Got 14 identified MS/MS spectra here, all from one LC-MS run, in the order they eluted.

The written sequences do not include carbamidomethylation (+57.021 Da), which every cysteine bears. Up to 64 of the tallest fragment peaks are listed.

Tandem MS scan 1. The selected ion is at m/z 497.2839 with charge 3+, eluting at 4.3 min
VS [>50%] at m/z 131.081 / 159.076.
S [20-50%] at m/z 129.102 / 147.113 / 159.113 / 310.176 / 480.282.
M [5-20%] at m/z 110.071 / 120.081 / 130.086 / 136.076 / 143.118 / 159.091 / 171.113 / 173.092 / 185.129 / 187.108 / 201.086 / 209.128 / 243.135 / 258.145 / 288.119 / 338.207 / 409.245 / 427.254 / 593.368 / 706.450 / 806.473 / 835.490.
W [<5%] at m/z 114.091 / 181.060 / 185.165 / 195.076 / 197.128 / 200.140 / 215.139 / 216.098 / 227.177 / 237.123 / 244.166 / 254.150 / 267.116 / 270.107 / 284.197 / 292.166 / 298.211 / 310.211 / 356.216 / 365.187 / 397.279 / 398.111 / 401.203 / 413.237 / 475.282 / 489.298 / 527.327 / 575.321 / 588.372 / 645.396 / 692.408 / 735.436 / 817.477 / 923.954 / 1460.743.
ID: EALNIFEKERIK
Certainty: 85%
Calculated monoisotopic mass: 1488.8300 Da | Order not shown by the fragments: E1-A2, L3-I5, F6-I11
Peak annotations: 120.081 imm. F, 129.102 y_1-H2O+, 130.086 y_1-NH3+, 147.113 y_1+, 173.092 a_2+, 200.140 y_3-NH3++, 201.086 b_2+, 475.282 y_7++, 527.327 y_4-H2O+, 645.396 y_10++

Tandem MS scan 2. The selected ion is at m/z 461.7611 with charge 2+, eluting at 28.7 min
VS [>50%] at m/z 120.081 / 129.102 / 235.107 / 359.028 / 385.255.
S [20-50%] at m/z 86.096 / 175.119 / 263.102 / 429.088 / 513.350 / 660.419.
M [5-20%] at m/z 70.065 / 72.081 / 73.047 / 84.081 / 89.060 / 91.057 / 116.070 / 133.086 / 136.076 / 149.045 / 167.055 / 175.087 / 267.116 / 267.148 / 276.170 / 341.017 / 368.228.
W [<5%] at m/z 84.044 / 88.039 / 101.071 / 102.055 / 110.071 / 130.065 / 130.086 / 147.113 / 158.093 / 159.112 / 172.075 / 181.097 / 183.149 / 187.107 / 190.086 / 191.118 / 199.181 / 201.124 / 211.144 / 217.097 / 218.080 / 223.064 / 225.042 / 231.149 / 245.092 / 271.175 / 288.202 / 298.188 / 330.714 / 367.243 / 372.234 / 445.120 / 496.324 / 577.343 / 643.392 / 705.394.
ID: DFFKPLR
Certainty: 99%
Calculated monoisotopic mass: 921.5072 Da | Order not shown by the fragments: D1-F2
Peak annotations: 70.065 imm. P, 84.081 imm. K-NH3, 86.096 imm. L/I, 88.039 a_1+, 120.081 imm. F, 158.093 y_1-NH3+, 175.119 y_1+, 183.149 int. PL-CO, 211.144 int. PL, 235.107 a_2+, 245.092 b_2-H2O+, 263.102 b_2+, 271.175 y_2-NH3+, 276.170 int. FK, 288.202 y_2+, 330.714 y_5++, 367.243 y_3-H2O+, 368.228 y_3-NH3+, 385.255 y_3+, 496.324 y_4-NH3+, 513.350 y_4+, 643.392 y_5-NH3+, 660.419 y_5+

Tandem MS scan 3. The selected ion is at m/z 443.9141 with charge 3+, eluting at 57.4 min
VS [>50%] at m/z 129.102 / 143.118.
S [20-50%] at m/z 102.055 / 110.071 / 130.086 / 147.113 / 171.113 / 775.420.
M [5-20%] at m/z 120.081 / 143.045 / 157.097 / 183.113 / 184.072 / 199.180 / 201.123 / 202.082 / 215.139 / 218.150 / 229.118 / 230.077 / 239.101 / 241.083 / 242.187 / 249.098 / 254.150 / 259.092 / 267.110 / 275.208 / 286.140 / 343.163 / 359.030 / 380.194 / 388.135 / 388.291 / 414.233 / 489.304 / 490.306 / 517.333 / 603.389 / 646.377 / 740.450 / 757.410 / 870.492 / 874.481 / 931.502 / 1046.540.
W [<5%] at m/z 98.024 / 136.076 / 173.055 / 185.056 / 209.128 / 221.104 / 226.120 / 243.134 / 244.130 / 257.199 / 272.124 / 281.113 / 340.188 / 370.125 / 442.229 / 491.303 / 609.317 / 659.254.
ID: IGLDGVEEELKK
Certainty: 99%
Calculated monoisotopic mass: 1328.7187 Da | Order not shown by the fragments: I1-G2
Peak annotations: 102.055 imm. E, 129.102 y_1-H2O+, 130.086 y_1-NH3+, 143.118 a_2+, 147.113 y_1+, 157.097 int. GV, 171.113 b_2+, 173.055 int. DG, 201.123 int. LD-CO, 215.139 int. EL-CO, 229.118 int. LD, 241.083 int. EE-H2O, 242.187 int. LK, 243.134 int. EL, 257.199 y_2-H2O+, 259.092 int. EE, 272.124 int. DGV, 275.208 y_2+, 286.140 int. GLD, 343.163 int. GLDG, 370.125 int. EEE-H2O, 388.135 int. EEE, 388.291 y_3+, 517.333 y_4+, 646.377 y_5+, 757.410 y_6-H2O+, 775.420 y_6+, 874.481 y_7+, 931.502 y_8+, 1046.540 y_9+

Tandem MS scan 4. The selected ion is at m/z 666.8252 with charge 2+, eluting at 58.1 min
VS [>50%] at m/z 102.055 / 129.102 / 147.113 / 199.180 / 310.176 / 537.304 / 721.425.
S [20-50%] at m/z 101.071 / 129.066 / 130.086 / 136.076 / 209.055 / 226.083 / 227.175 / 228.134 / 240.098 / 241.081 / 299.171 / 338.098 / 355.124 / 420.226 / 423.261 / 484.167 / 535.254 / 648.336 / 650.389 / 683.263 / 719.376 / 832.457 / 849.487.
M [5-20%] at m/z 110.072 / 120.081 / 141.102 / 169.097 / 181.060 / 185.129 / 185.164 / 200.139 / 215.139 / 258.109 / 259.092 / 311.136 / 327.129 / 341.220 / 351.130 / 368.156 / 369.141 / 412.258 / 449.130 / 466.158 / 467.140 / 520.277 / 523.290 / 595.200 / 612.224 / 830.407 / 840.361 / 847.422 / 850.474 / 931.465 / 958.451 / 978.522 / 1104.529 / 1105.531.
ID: (pyro)-QNEEQALNLYK
Certainty: 99%
Calculated monoisotopic mass: 1331.6357 Da | Order not shown by the fragments: Q1-N2
Peak annotations: 101.071 imm. Q, 102.055 imm. E, 129.102 y_1-H2O+, 130.086 y_1-NH3+, 136.076 imm. Y, 147.113 y_1+, 185.129 int. AL, 200.139 int. LN-CO, 209.055 b_2-NH3+, 226.083 b_2+, 228.134 int. LN, 240.098 int. EQ-H2O, 241.081 int. EE-H2O, 258.109 int. EQ, 259.092 int. EE, 299.171 int. ALN, 310.176 y_2+, 327.129 a_3+, 338.098 b_3-NH3+, 341.220 int. LNL, 355.124 b_3+, 412.258 int. ALNL, 423.261 y_3+, 466.158 b_4-H2O+, 467.140 b_4-NH3+, 484.167 b_4+, 520.277 y_4-NH3+, 537.304 y_4+, 595.200 b_5-NH3+, 612.224 b_5+, 650.389 y_5+, 683.263 b_6+, 721.425 y_6+, 832.457 y_7-NH3+, 849.487 y_7+, 978.522 y_8+

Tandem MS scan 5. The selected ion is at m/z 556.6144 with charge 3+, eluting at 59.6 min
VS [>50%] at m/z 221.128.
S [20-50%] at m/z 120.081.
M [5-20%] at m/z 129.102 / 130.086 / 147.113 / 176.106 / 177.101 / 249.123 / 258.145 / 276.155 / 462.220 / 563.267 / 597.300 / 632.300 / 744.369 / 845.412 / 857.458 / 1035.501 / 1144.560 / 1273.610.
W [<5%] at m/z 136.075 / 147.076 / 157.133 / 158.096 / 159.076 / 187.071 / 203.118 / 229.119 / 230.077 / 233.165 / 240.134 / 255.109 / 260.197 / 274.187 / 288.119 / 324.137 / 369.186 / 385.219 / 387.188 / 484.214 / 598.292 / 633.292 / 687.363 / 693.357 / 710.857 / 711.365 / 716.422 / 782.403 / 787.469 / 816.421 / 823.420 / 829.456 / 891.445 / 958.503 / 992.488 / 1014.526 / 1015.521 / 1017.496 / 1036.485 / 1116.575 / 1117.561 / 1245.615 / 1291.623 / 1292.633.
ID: TFIDRPDFITGEEK
Certainty: 99%
Calculated monoisotopic mass: 1666.8203 Da | Order not shown by the fragments: T1-F2, I3-R5, P6-D7, G11-E12
Peak annotations: 120.081 imm. F, 129.102 y_1-H2O+, 130.086 y_1-NH3+, 147.113 y_1+, 159.076 int. TG, 187.071 int. GE, 221.128 a_2+, 229.119 int. ID, 249.123 b_2+, 258.145 y_2-H2O+, 276.155 y_2+, 288.119 int. TGE, 369.186 int. DRP, 385.219 int. IDR, 387.188 y_3-H2O+, 462.220 y_4+, 484.214 int. DRPD, 563.267 y_5+, 823.420 y_7+, 845.412 b_7+, 992.488 b_8+, 1017.496 y_9-H2O+, 1035.501 y_9+, 1245.615 b_11-H2O+

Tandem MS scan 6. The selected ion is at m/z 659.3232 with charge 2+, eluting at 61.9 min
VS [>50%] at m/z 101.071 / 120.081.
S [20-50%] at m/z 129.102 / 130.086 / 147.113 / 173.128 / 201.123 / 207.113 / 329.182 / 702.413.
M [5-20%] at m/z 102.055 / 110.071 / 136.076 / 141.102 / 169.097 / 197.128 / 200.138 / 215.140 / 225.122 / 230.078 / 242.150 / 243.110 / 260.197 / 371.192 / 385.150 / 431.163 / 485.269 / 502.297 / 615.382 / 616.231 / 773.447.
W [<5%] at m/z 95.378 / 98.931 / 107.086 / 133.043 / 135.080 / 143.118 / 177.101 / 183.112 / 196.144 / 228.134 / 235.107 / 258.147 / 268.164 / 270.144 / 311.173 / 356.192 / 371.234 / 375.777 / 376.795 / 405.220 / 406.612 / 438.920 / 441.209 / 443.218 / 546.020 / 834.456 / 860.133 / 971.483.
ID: (pyro)-QGFDNASLNQIK
Certainty: 99%
Calculated monoisotopic mass: 1316.6361 Da | Order not shown by the fragments: Q1-N5, N9-Q10
Peak annotations: 101.071 imm. Q, 120.081 imm. F, 129.102 y_1-H2O+, 130.086 y_1-NH3+, 147.113 y_1+, 260.197 y_2+, 356.192 int. LNQ, 371.234 y_3-NH3+, 443.218 int. SLNQ, 485.269 y_4-NH3+, 502.297 y_4+, 615.382 y_5+, 616.231 b_6+, 702.413 y_6+, 773.447 y_7+

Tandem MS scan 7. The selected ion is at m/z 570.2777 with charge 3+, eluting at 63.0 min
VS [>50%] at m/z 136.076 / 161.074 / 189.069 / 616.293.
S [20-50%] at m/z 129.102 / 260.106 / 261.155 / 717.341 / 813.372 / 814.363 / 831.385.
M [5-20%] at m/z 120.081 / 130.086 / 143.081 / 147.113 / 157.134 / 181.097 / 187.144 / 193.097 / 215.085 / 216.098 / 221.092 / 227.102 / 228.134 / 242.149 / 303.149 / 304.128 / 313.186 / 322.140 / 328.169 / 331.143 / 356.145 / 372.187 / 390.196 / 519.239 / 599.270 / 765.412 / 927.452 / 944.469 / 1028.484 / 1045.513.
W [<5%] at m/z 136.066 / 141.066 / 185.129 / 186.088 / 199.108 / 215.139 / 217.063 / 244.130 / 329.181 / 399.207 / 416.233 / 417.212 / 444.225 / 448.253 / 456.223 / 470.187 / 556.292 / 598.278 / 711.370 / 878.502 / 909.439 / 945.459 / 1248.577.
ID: GMAALGYTLNTPEENK
Certainty: 99%
Calculated monoisotopic mass: 1707.8138 Da | Order not shown by the fragments: G1-M2, G6-Y7
Peak annotations: 129.102 y_1-H2O+, 130.086 y_1-NH3+, 136.076 imm. Y, 143.081 int. AA, 147.113 y_1+, 157.134 int. AL-CO, 161.074 a_2+, 181.097 int. TP-H2O, 185.129 int. AL, 187.144 int. TL-CO, 189.069 b_2+, 193.097 int. GY-CO, 199.108 int. TP, 215.139 int. TL, 216.098 int. NT, 221.092 int. GY, 227.102 int. PE, 228.134 int. LN, 242.149 int. ALG, 244.130 y_2-NH3+, 260.106 b_3+, 261.155 y_2+, 303.149 a_4+, 304.128 int. GYT-H2O, 313.186 int. AALG, 322.140 int. GYT, 329.181 int. TLN, 331.143 b_4+, 356.145 int. PEE, 372.187 y_3-H2O+, 390.196 y_3+, 416.233 a_5+, 444.225 b_5+, 470.187 int. PEEN, 519.239 y_4+, 598.278 y_5-H2O+, 599.270 y_5-NH3+, 616.293 y_5+, 717.341 y_6+, 813.372 y_7-H2O+, 814.363 y_7-NH3+, 831.385 y_7+, 944.469 y_8+, 945.459 y_8+ iso1, 1028.484 y_9-NH3+, 1045.513 y_9+, 1248.577 y_11-NH3+

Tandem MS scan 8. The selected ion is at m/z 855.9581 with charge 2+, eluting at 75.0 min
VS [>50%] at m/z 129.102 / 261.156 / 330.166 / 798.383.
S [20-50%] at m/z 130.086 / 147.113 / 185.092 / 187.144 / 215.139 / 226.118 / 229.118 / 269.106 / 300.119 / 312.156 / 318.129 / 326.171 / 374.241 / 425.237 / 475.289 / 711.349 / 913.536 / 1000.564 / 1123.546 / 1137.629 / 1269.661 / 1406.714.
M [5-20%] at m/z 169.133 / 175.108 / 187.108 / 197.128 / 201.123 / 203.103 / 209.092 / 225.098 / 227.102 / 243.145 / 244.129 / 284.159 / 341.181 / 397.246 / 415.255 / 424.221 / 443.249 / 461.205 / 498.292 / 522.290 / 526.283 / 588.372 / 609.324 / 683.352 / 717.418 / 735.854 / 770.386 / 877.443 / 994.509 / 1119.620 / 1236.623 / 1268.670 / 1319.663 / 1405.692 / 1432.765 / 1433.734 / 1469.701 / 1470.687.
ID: LDTIMHSPVEITINK
Certainty: 99%
Calculated monoisotopic mass: 1709.9022 Da | Order not shown by the fragments: L1-D2, P8-V9
Peak annotations: 129.102 y_1-H2O+, 130.086 y_1-NH3+, 147.113 y_1+, 169.133 int. PV-CO, 185.092 int. SP, 187.144 int. TI-CO, 197.128 int. PV, 201.123 a_2+, 215.139 int. TI, 225.098 int. HS, 229.118 b_2+, 243.145 y_2-H2O+, 244.129 y_2-NH3+, 261.156 y_2+, 269.106 int. MH, 284.159 int. SPV, 312.156 b_3-H2O+, 326.171 int. PVE, 330.166 b_3+, 374.241 y_3+, 415.255 a_4+, 425.237 b_4-H2O+, 443.249 b_4+, 461.205 int. DTIM, 475.289 y_4+, 588.372 y_5+, 683.352 a_6+, 711.349 b_6+, 717.418 y_6+, 770.386 a_7+, 798.383 b_7+, 913.536 y_8+, 994.509 b_9+, 1000.564 y_9+, 1119.620 y_10-H2O+, 1123.546 b_10+, 1137.629 y_10+, 1236.623 b_11+, 1268.670 y_11+, 1269.661 y_11+ iso1, 1319.663 b_12-H2O+, 1432.765 b_13-H2O+

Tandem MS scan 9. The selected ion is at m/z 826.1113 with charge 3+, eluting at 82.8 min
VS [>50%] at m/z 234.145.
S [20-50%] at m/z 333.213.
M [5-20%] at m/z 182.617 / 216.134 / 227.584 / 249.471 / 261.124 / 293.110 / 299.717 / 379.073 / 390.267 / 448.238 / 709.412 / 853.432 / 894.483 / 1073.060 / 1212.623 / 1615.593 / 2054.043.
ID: RVRPIAQELNSPYVYELDVSK
Certainty: 90%
Calculated monoisotopic mass: 2475.3122 Da | Order not shown by the fragments: R1-S11, P12-V14, Y15-L17, S20-K21
Peak annotations: 216.134 y_2-H2O+, 234.145 y_2+, 261.124 int. PY, 293.110 int. YE, 333.213 y_3+, 448.238 y_4+, 853.432 y_7+, 1212.623 y_10+

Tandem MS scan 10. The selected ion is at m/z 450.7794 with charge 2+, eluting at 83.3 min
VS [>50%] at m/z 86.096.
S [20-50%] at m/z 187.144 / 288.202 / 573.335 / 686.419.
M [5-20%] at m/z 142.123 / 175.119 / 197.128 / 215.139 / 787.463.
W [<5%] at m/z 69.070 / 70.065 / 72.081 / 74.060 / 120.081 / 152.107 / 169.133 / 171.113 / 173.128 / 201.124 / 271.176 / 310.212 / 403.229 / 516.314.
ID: ITLGLDLR
Certainty: 99%
Calculated monoisotopic mass: 899.5440 Da | Order not shown by the fragments: none
Peak annotations: 74.060 imm. T, 86.096 imm. L/I, 171.113 int. LG, 175.119 y_1+, 187.144 a_2+, 197.128 b_2-H2O+, 215.139 b_2+, 271.176 y_2-NH3+, 288.202 y_2+, 310.212 b_3-H2O+, 403.229 y_3+, 516.314 y_4+, 573.335 y_5+, 686.419 y_6+, 787.463 y_7+

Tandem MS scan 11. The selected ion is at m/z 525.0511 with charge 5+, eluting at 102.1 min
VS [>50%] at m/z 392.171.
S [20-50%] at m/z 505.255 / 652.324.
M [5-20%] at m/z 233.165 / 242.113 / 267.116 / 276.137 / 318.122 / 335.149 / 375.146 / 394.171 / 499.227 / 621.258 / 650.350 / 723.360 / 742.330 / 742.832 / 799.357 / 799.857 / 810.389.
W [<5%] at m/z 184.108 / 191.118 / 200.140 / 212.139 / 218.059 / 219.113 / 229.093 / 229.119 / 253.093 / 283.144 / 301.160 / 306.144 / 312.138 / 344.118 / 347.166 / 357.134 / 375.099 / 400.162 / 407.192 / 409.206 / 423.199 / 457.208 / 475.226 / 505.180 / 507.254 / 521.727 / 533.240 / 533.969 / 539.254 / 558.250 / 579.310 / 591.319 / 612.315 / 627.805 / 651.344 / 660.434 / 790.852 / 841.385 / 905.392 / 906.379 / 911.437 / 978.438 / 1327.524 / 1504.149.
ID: M(ox)KTEDFHHVIDNNLTSAFIGCR
Certainty: 99%
Calculated monoisotopic mass: 2620.2162 Da | Order not shown by the fragments: M1-K2, T3-D5, F6-H7, V9-I10, C21-R22
Peak annotations: 191.118 int. AF-CO, 212.139 b_2-CH4SO+, 218.059 int. GC, 219.113 int. AF, 229.093 int. NN, 229.119 int. ID, 276.137 b_2+, 306.144 int. SAF, 318.122 y_2-NH3+, 335.149 y_2+, 344.118 int. DNN, 375.146 y_3-NH3+, 392.171 y_3+, 400.162 int. DFH, 407.192 int. TSAF, 457.208 b_11+++, 505.255 y_4+, 521.727 b_8++, 533.240 b_13+++, 621.258 b_5+, 627.805 b_10++, 652.324 y_5+, 723.360 y_6+, 742.330 b_12++, 742.832 b_12++ iso1, 790.852 b_13-NH3++, 799.357 b_13++, 799.857 b_13++ iso1, 810.389 y_7+, 841.385 b_7-CH4SO+, 905.392 b_7+, 911.437 y_8+, 978.438 b_8-CH4SO+

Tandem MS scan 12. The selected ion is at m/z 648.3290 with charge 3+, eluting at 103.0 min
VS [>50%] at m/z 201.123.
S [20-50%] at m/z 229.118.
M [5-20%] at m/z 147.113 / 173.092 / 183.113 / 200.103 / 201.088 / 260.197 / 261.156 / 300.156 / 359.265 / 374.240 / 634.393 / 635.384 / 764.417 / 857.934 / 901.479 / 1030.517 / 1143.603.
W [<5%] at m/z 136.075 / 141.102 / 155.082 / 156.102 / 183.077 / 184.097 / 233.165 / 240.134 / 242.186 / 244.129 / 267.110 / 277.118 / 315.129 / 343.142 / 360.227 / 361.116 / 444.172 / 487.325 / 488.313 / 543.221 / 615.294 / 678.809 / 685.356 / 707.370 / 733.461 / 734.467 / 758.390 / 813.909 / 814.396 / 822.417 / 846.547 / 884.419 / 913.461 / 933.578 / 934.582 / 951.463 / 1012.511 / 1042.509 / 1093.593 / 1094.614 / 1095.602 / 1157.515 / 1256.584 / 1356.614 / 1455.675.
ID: DLAQDEKLEHEFEVIK
Certainty: 99%
Calculated monoisotopic mass: 1941.9684 Da | Order not shown by the fragments: D1-L2, D5-K7
Peak annotations: 147.113 y_1+, 200.103 int. AQ, 201.123 a_2+, 229.118 b_2+, 242.186 y_2-H2O+, 260.197 y_2+, 267.110 int. EH, 277.118 int. EF, 300.156 b_3+, 315.129 int. AQD, 359.265 y_3+, 444.172 int. AQDE, 488.313 y_4+, 543.221 int. EHEF, 635.384 y_5+, 758.390 y_12++, 764.417 y_6+, 813.909 y_13-NH3++, 822.417 y_13++, 857.934 y_14++, 901.479 y_7+, 913.461 b_8+, 1012.511 y_8-H2O+, 1030.517 y_8+, 1042.509 b_9+, 1143.603 y_9+, 1455.675 b_12+

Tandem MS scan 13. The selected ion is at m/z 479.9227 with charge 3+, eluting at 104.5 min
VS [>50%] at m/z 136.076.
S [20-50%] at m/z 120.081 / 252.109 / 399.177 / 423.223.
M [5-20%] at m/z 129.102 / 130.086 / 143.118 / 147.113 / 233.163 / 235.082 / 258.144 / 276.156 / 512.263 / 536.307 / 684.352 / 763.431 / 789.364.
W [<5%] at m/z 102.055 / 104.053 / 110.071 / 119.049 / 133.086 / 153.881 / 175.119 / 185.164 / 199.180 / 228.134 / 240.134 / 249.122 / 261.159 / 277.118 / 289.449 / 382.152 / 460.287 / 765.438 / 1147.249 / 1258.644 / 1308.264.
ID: NHFIYGGLIFEK
Certainty: 99%
Calculated monoisotopic mass: 1436.7452 Da | Order not shown by the fragments: N1-H2
Peak annotations: 102.055 imm. E, 110.071 imm. H, 120.081 imm. F, 129.102 y_1-H2O+, 130.086 y_1-NH3+, 136.076 imm. Y, 147.113 y_1+, 228.134 int. GGL, 233.163 int. FI-CO, 235.082 b_2-NH3+, 249.122 int. FE-CO, 252.109 b_2+, 258.144 y_2-H2O+, 261.159 int. FI, 276.156 y_2+, 277.118 int. FE, 382.152 b_3-NH3+, 399.177 b_3+, 423.223 y_3+, 512.263 b_4+, 536.307 y_4+, 763.431 y_7+, 789.364 b_7+

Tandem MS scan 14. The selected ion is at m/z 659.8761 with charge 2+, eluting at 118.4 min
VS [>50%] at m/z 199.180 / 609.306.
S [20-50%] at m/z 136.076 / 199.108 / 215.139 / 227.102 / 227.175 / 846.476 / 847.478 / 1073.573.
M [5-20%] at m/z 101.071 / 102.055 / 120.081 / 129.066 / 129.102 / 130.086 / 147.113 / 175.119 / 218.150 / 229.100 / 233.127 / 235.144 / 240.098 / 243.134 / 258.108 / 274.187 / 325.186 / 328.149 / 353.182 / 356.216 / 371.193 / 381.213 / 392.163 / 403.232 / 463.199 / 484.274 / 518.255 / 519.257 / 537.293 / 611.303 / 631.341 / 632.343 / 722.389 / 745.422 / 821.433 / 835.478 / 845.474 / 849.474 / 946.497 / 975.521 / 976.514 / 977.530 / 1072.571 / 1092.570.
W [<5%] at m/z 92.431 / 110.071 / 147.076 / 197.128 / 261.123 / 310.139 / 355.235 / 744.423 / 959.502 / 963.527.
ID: IIEQLIPMYAK
Certainty: 99%
Calculated monoisotopic mass: 1317.7366 Da | Order not shown by the fragments: P7-M8
Peak annotations: 101.071 imm. Q, 102.055 imm. E, 129.102 y_1-H2O+, 130.086 y_1-NH3+, 136.076 imm. Y, 147.113 y_1+, 199.180 a_2+, 218.150 y_2+, 227.175 b_2+, 353.182 y_6-NH3++, 355.235 int. QLI, 356.216 b_3+, 371.193 int. IEQ, 381.213 y_3+, 392.163 int. PMY, 463.199 int. PMYA, 484.274 b_4+, 609.306 y_5+, 722.389 y_6+, 835.478 y_7+, 946.497 y_8-NH3+, 963.527 y_8+, 1092.570 y_9+

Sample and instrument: Conditions of this sample: organism: Helicobacter pylori. The protease used was trypsin.